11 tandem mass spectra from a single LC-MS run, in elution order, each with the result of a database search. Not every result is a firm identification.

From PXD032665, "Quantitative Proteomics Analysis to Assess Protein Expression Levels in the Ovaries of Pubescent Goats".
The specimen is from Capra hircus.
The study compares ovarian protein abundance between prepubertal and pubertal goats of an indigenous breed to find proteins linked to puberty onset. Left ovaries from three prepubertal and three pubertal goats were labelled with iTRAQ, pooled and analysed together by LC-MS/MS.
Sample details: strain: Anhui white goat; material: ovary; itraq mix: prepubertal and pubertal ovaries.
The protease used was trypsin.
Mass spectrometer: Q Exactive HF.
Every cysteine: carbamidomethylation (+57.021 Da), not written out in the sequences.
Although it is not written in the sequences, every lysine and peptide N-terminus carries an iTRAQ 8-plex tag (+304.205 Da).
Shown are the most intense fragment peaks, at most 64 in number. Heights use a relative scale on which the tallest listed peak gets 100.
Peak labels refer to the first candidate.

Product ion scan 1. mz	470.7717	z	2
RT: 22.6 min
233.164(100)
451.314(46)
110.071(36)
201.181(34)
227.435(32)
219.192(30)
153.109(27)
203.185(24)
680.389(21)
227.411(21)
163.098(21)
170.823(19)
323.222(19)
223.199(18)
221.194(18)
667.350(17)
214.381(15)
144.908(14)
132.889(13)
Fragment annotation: -
Best hit: unknown

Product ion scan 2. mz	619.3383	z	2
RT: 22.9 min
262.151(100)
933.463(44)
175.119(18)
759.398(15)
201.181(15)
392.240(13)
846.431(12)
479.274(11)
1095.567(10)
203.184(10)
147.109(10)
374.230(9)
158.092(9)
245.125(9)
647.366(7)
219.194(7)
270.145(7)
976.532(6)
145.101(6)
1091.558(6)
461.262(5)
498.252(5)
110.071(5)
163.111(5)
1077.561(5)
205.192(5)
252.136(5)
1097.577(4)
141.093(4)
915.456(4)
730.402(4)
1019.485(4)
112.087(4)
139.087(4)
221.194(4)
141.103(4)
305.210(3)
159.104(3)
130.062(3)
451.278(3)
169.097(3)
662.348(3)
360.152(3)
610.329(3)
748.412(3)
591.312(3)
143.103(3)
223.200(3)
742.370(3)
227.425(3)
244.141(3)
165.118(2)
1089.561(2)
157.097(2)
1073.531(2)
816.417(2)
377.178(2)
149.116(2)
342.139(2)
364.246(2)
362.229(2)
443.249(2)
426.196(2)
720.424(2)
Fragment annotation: Imm-R-NH3 = 112.087, y1-NH3 = 158.092, y1 = 175.119, y2-H2O = 244.141, y2-NH3 = 245.125, y2 = 262.151, tag ion = 305.210, y3-NH3 = 360.152, y3 = 377.178, a1 = 392.240, y5 = 591.312, y6 = 662.348, b6 = 976.532
Best hit: DRATLDSR
Probability: 90%
Lower-ranked matches: none in contention
Precursor error: -8.8 ppm
Share of listed intensity explained: 38%
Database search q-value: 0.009
Order taken from the database: D1-R2, T4-L5

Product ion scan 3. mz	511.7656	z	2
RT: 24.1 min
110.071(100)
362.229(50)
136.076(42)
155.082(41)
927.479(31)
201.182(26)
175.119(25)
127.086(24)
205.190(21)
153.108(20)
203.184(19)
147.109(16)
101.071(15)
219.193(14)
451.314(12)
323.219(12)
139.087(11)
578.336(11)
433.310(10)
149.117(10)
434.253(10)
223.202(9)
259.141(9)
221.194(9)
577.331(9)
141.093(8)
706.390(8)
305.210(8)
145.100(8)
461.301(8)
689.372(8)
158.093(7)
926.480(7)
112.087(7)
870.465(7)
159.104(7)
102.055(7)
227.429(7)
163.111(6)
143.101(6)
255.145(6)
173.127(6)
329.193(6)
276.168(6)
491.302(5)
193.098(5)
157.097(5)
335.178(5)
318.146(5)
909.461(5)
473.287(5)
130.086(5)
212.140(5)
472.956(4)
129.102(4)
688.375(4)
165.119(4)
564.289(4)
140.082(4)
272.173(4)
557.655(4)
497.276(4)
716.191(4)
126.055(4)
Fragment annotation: -
Best hit: unidentified

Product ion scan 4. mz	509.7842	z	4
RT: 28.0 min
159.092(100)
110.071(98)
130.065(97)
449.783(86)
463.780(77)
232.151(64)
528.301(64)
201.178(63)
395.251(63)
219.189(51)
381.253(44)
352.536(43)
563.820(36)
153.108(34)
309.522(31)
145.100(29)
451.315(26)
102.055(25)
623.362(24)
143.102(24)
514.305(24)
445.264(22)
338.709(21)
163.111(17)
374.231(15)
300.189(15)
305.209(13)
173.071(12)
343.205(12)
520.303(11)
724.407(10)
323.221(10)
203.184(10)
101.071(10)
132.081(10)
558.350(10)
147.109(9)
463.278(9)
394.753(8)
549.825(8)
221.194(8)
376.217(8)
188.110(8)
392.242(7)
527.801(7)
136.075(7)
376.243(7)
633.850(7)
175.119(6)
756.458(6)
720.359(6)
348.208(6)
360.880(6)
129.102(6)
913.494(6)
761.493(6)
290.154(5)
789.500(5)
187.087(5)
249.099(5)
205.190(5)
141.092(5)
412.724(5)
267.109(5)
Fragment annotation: -
Best hit: unassigned

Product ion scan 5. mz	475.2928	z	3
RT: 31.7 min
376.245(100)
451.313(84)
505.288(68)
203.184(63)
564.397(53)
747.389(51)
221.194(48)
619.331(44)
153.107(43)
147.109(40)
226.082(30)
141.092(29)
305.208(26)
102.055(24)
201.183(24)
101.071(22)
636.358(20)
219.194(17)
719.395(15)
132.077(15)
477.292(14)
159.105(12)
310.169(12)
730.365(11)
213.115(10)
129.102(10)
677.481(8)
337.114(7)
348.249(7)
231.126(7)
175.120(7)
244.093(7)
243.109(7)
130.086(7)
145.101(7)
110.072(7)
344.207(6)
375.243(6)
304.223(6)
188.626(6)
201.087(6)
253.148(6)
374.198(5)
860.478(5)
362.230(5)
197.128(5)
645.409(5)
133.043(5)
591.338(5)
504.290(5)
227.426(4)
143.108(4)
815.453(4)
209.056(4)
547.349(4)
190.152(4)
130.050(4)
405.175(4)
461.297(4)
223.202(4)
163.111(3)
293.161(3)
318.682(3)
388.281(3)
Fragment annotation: Imm-Q = 101.071, Imm-E = 102.055, GGQ internal = 243.109, tag ion = 305.208, y1 = 451.313, a2 = 477.292, b2 = 505.288, y2 = 564.397, a4 = 591.338, b4 = 619.331, y3 = 677.481, a5 = 719.395, b5-NH3 = 730.365, b5 = 747.389, b6 = 860.478
Best hit: EAGGQIIK
Probability: 75%
Lower-ranked matches: something else [25%]

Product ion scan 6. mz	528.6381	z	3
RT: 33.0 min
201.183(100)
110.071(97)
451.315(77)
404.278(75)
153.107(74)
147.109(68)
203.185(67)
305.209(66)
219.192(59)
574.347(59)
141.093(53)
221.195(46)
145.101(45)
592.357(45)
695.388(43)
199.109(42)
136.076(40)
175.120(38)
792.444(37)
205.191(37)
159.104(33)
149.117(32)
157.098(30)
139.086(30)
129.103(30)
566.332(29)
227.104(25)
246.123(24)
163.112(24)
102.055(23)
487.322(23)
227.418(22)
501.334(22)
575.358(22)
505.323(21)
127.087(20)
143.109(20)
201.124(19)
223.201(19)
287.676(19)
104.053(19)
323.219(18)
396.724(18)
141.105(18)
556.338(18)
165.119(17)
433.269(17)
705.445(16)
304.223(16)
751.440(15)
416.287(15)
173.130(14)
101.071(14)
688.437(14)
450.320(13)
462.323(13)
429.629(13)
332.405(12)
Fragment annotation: Imm-E = 102.055, tag ion = 305.209, y4²⁺ = 396.724, b1 = 404.278, y1 = 451.315, b2-H2O = 487.322, b2 = 505.323, b3-H2O = 574.347, b3 = 592.357, y3 = 695.388, b4 = 705.445, y4 = 792.444
Best hit: VTSLSPEDK
Probability: 90%
Lower-ranked matches: none in contention
Precursor error: -6.5 ppm
Share of listed intensity explained: 26%
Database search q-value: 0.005
Order taken from the database: E7-D8

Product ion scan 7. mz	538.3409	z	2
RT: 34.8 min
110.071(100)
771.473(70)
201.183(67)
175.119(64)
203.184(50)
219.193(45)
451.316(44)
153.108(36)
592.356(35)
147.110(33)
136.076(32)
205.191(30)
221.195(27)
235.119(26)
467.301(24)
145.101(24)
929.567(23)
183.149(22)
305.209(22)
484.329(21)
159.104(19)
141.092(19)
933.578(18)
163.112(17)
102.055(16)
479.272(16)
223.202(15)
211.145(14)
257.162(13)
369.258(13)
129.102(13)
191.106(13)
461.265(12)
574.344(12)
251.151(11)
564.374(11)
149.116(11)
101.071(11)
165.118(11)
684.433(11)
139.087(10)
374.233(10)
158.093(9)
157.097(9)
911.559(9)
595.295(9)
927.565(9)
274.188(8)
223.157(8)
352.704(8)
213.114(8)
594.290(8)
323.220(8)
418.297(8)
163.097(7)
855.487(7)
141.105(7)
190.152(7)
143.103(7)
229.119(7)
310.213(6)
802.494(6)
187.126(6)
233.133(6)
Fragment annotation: y1-NH3 = 158.093, y1 = 175.119, y2-NH3 = 257.162, y2 = 274.188, tag ion = 305.209, y3-H2O = 369.258, b2-H2O = 461.265, y4-NH3 = 467.301, b2 = 479.272, y4 = 484.329, a3 = 564.374, b3-H2O = 574.344, b3 = 592.356, y6 = 684.433, b5 = 802.494
Best hit: SSLPIVR
Probability: 60%
Lower-ranked matches: something else [40%]

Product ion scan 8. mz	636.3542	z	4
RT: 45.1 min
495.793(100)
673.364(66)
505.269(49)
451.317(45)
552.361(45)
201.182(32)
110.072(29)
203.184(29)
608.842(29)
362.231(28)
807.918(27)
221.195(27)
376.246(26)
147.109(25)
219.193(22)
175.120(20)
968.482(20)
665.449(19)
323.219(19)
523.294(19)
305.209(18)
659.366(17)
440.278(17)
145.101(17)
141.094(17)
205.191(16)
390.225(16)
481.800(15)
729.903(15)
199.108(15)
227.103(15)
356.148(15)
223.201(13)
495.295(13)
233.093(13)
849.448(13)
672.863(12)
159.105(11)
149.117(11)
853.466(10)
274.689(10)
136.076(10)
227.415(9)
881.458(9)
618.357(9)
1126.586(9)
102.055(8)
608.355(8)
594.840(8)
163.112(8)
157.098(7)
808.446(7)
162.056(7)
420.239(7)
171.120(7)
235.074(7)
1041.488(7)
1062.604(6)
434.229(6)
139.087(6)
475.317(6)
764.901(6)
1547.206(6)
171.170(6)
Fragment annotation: -
Best hit: not identified

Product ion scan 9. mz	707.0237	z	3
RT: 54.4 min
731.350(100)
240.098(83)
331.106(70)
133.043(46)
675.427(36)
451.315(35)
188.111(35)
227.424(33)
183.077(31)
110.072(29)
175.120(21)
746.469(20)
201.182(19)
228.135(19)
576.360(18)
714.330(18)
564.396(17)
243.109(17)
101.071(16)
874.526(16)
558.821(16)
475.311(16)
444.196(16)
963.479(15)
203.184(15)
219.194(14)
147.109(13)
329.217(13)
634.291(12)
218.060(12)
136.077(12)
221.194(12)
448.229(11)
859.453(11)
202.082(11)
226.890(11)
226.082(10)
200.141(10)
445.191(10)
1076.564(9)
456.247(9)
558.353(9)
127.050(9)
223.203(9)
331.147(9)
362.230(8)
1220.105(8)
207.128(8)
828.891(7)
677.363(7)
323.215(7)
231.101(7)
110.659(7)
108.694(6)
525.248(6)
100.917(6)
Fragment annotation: -
Best hit: unassigned

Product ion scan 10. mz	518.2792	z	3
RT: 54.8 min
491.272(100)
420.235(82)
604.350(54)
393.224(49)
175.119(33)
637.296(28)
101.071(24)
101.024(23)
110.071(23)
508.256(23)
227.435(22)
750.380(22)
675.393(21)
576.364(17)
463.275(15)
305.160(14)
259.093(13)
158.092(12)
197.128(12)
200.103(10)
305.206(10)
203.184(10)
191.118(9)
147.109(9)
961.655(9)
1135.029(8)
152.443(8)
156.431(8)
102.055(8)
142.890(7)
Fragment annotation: Imm-Q = 101.071, Imm-E = 102.055, y1-NH3 = 158.092, y1 = 175.119, AQ internal = 200.103, y2-NH3 = 305.160, y3 = 393.224, b1 = 420.235, a2 = 463.275, b2 = 491.272, y4 = 508.256, a3 = 576.364, b3 = 604.350, y5 = 637.296, b4 = 675.393, y6 = 750.380
Best hit: DALAQLEDAFR
Probability: 99%
Lower-ranked matches: none in contention
Precursor error: -2.7 ppm
Share of listed intensity explained: 75%
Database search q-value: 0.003
Order taken from the database: A9-F10

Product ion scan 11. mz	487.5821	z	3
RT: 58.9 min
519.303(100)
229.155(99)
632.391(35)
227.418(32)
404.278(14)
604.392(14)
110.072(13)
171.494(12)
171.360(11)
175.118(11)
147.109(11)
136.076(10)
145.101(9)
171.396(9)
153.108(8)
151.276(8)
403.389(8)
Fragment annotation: -
Best hit: unidentified